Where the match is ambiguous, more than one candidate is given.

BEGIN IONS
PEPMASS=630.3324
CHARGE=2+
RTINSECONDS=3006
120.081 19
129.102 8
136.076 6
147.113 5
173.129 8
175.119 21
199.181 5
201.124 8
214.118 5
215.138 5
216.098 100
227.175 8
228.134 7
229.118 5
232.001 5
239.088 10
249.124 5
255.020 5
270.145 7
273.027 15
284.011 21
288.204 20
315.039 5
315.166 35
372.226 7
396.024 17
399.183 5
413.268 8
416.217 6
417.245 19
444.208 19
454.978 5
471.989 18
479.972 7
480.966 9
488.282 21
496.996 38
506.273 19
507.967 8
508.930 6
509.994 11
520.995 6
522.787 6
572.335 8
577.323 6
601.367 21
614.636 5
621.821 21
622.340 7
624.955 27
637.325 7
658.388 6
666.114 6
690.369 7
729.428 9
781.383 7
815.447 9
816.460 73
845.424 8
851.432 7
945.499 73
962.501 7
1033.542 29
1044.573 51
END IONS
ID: TNVESQLAEIR 0.99
Modified residues: none
Molecular formula: C52H90N16O20
Neutral mass: 1258.650 Da
Stretches of unproven order: T1-N2
Peak assignments: 175.119 [y1]; 288.204 [y2]; 417.245 [y3]; 488.282 [y4]; 601.367 [y5]; 729.428 [y6]; 816.460 [y7]; 945.499 [y8]; 1044.573 [y9]; 522.787 [y9^2]; 216.098 [b2]; 315.166 [b3]; 444.208 [b4]; 416.217 [a4]; 621.821 [parent-NH3^2]; 201.124 [int. VE-CO]; 214.118 [int. NV]; 229.118 [int. VE]

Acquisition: The sample is from Homo sapiens. Method used for fragmentation: HCD.